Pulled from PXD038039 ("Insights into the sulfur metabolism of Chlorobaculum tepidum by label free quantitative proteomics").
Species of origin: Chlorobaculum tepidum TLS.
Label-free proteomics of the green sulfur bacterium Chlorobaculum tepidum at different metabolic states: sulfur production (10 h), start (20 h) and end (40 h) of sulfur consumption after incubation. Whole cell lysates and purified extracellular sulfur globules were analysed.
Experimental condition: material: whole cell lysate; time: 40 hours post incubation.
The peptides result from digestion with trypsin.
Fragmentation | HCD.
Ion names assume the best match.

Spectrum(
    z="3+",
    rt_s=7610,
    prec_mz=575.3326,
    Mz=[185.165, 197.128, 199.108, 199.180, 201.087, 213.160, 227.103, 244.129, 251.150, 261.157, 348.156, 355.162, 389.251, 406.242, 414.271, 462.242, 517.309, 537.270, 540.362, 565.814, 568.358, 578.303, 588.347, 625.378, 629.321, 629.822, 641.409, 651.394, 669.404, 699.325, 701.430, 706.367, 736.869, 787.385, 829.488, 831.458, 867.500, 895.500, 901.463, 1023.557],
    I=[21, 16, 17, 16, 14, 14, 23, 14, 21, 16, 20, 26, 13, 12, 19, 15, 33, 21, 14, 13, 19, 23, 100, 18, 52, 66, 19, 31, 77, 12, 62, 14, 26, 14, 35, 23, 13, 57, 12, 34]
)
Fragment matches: y3 at 389.251; y4 at 517.309; y5 at 588.347; y6 at 701.430; y7 at 829.488; b6 at 568.358; b7 at 669.404; b9 at 895.500; b10 at 1023.557; y7-H2O++ at 406.242; b7-H2O at 651.394; a6 at 540.362; a7 at 641.409; a9 at 867.500; internal TP at 199.108; internal PE at 227.103; internal PEQ at 355.162
Best match: AALRGVTPEQIAQTLR (strong)
PTMs: none
Backbone bonds with an ion: 7 of 15
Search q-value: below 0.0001
Source protein: AcrB/AcrD/AcrF family protein (CT2047, Q8KAV4)
Measured neutral mass: 1722.976 Da
Stretches of unproven order: A1-V6, P8-E9, T14-R16